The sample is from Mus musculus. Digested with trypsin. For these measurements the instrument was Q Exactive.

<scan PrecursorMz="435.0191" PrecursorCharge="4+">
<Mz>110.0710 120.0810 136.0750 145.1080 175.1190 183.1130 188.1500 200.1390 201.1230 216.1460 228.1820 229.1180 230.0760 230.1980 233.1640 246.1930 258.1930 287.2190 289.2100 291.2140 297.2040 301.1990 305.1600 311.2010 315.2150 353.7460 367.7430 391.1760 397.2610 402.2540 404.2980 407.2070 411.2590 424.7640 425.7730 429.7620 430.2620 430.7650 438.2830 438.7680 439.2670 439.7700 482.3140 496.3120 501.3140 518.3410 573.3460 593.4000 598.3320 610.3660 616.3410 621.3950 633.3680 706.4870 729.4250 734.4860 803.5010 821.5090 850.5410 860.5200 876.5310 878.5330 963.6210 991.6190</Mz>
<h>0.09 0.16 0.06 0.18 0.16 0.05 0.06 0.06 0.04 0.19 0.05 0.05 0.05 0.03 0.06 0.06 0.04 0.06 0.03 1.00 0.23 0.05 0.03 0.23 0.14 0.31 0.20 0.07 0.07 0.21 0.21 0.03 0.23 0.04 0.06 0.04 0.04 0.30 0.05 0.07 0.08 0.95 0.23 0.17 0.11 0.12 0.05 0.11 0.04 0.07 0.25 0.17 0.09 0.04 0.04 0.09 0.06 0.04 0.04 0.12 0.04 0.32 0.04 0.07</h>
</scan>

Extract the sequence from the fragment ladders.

Precursor m/z 435.0191, charge 4+, neutral mass 1736.047 Da.

y series from the C-terminal end, starting value H2O + H+ (19.018):
y1 291.2140: +272.1962 = K(+144.10)
y2 404.2980: +113.0840 = L/I
y3 518.3410: +114.0430 = N
y4 633.3680: +115.0270 = D
Remainder from the last y ion to MH+: 1103.69 = a gap of unknown composition

b series (read from the N-terminus; start 1.007, a proton):
b(n) 621.3950: +620.3877 = a gap of unknown composition
b(n) 734.4860: +113.0910 = L/I
b(n) 821.5090: +87.0230 = S
b(n) 878.5330: +57.0240 = G
b(n) 991.6190: +113.0860 = L/I

Given the precursor mass, the b ion at 991.6190 and the y ion at 633.3680 break bonds that are 113.07 apart: L/I

What the steps support is [620.3877]LSGLLDNLK[+144.1021]; they leave the rest open. L is written for L/I.

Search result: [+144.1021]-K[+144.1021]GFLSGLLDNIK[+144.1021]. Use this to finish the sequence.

[+144.1021]-K[+144.1021]GF accounts for the 620.3877 gap (calc. 620.389).
Whole peptide: calculated 1736.056 Da, measured 1736.047.

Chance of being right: 99%
Annotation: imm(F) (120.08); whole tag (145.11); internal LS-H2O (183.11); internal LS (201.12); internal LD (229.12); internal DN (230.08); y1 (291.21); b3^2+ (311.20); b4^2+ (367.74); b5-H2O^2+ (402.25); y2 (404.30); b5^2+ (411.26); p-NH3^4+ (430.77); b6^2+ (439.77); b7^2+ (496.31); y3-NH3 (501.31); y3 (518.34); a3 (593.40); b9^2+ (610.37); y4-NH3 (616.34); b3 (621.40); y4 (633.37); a4 (706.49); y5-NH3 (729.43); b4 (734.49); b5-H2O (803.50); b5 (821.51); a6 (850.54); b6-H2O (860.52); b6 (878.53); a7 (963.62); b7 (991.62)